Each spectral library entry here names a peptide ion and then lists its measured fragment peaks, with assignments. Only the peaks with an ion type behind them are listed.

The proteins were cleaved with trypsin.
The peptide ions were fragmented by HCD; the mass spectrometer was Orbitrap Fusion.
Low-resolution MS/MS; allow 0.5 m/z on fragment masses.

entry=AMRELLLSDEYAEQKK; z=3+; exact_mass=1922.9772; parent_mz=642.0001
#mass  RA  Annotation
129.06  33  y_1-18
136.03  45  Imm-Y
147.18  18  y_1
175.08  16  a_2
202.97  9  b_2
275.25  13  y_2
383.67  18  y_6^2
386.20  8  y_3-17
403.25  12  y_3
488.12  9  b_4
505.94  15  y_8^2
532.33  15  y_4
549.29  17  y_9^2
573.27  9  a_5
601.27  35  b_5
603.33  46  y_5
604.33  13  y_5 M+1
662.79  15  y_11^2
714.33  100  b_6
715.34  35  b_6 M+1
766.33  33  y_6
767.36  14  y_6 M+1
799.45  11  a_7
827.49  47  b_7
828.39  15  b_7 M+1
895.38  24  y_7
896.54  12  y_7 M+1
914.41  17  b_8
915.38  10  b_8 M+1
993.47  5  y_8-17
1010.40  27  y_8
1011.42  12  y_8 M+1
1029.43  27  b_9
1097.42  41  y_9
1098.42  17  y_9 M+1
1130.46  4  a_10
1158.53  28  b_10
1159.53  14  b_10 M+1
1210.53  11  y_10
1211.56  4  y_10 M+1
ID confidence: very high

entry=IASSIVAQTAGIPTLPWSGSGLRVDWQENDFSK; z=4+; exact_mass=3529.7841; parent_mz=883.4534
#mass  RA  Annotation
157.05  4  a_2
185.11  7  b_2
234.12  3  y_2
341.11  4  b_4-18
381.25  5  y_3
454.14  5  b_5-18
472.34  4  b_5
571.28  4  b_6
610.30  4  y_5
642.31  4  b_7
739.31  2  y_6
770.45  3  b_8
807.32  20  y_21^3
869.50  6  y_15^2
871.51  5  b_9
913.08  17  y_16^2
924.51  4  b_10-18
999.50  13  b_11
1000.43  8  b_11 M+1
1006.08  13  y_17^2
1054.66  100  y_18^2 or b_22^2
1111.22  10  y_19^2
1112.58  8  b_12
1113.52  5  b_12 M+1
1161.75  8  y_20^2
1201.29  8  y_21-18^2
1210.26  96  y_21^2
1295.36  6  y_23^2
ID confidence: very high

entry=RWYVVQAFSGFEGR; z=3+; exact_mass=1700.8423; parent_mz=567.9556
#mass  RA  Annotation
120.17  16  Imm-F
129.13  21  a_1
136.08  24  Imm-Y
175.16  24  y_1
232.14  16  y_2
352.71  18  b_5^2
452.20  13  b_7^2
506.22  19  b_3
565.20  47  y_5
605.22  56  b_4
606.22  26  b_4 M+1
652.22  100  y_6
653.27  33  y_6 M+1
676.30  15  a_5
704.27  74  b_5
705.29  24  b_5 M+1
799.31  51  y_7
800.45  17  y_7 M+1
832.43  41  b_6
833.43  15  b_6 M+1
870.33  48  y_8
871.43  17  y_8 M+1
903.43  43  b_7
904.41  17  b_7 M+1
998.40  9  y_9
1050.47  6  b_8
1051.52  4  b_8 M+1
ID confidence: very high

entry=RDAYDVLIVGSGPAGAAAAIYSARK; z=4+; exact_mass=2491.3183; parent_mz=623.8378
#mass  RA  Annotation
129.06  19  a_1 or y_1-18
136.06  22  Imm-Y
147.08  9  y_1
360.67  6  b_6^2
369.20  6  y_6^2
417.28  11  b_7^2
461.33  6  y_4
473.95  7  b_8^2
575.26  5  y_12^2
621.23  31  b_5
652.49  28  y_14^2
696.01  29  y_15^2
720.28  56  b_6
721.28  22  b_6 M+1
724.50  90  y_16^2
774.03  54  y_17^2
808.40  18  y_7
830.57  14  y_18^2
833.33  100  b_7
834.36  35  b_7 M+1
879.46  20  y_8
918.45  10  a_8
946.44  52  b_8
947.41  20  b_8 M+1
950.50  25  y_9
951.49  12  y_9 M+1
1016.49  4  b_21^2
1021.46  9  y_10
1022.51  5  y_10 M+1
1078.53  19  y_11
1079.58  10  y_11 M+1
1149.58  5  y_12
1150.60  3  y_12 M+1
1303.72  2  y_14
ID confidence: very high

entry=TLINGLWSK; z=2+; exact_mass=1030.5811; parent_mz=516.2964
#mass  RA  Annotation
129.08  4  y_1-18
159.08  4  Imm-W
187.13  100  a_2
215.10  34  b_2
234.11  7  y_2
420.15  15  y_3
421.10  2  y_3 M+1
471.14  5  a_5
584.34  2  a_6
590.27  11  y_5
591.32  3  y_5 M+1
687.29  6  y_6-17
704.30  30  y_6
705.32  9  y_6 M+1
800.34  4  y_7-17
801.44  1  y_7-17 M+1
817.33  52  y_7
818.31  17  y_7 M+1
930.43  3  y_8
ID confidence: very high

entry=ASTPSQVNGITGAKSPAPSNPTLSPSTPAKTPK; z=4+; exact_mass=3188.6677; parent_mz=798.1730
#mass  RA  Annotation
129.08  39  y_1-18
242.10  52  b_3-18
244.12  31  y_2
345.25  13  y_3
463.89  61  y_9^2
507.26  18  y_10^2
641.33  29  y_6
812.06  29  y_16^2
873.57  18  y_27^3
896.09  50  y_18^2
926.45  100  y_9
927.41  55  y_9 M+1
945.40  22  y_29^3
977.71  87  y_30^3
1013.50  94  y_10
1014.57  48  y_10 M+1
1126.66  37  y_11
1127.60  14  y_11 M+1
1260.32  17  y_26^2
1309.64  16  y_27^2
1324.74  29  y_13
1325.69  13  y_13 M+1
ID confidence: very high